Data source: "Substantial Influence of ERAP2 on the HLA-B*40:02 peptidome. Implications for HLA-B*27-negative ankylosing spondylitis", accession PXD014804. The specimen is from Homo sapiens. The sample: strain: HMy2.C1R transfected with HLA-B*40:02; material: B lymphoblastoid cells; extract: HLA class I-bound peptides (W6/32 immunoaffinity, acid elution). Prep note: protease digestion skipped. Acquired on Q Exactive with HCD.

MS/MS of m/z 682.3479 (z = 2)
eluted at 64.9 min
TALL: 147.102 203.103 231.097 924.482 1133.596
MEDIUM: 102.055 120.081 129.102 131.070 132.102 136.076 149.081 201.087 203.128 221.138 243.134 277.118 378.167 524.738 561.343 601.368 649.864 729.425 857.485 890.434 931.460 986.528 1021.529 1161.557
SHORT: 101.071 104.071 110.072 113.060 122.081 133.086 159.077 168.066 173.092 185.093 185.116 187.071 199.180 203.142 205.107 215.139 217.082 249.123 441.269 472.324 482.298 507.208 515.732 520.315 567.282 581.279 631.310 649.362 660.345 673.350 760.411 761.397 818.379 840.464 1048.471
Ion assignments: [(203.142, "y2 +LA"), (472.324, "y4 +RL"), (601.368, "y5 +E"), (729.425, "y6 +Q"), (857.485, "y7 +Q"), (986.528, "y8 +E"), (1133.596, "y9 +F"), (231.097, "b2 +TE"), (378.167, "b3 +F"), (507.208, "b4 +E"), (1048.471, "b8"), (524.738, "b8++"), (1161.557, "b9 +L"), (581.279, "b9++"), (840.464, "y7-NH3"), (515.732, "b8-H2O++"), (203.103, "a2"), (101.071, "imm(Q)"), (102.055, "imm(E)"), (120.081, "imm(F)")]
Possible peptides:
  TEFEQQERLLA (confidence 99%)
Mods: none
Calculated mass: 1362.6779 Da
Explained intensity: 41%
Order not fixed by the main ion series: T1-E2, L10-A11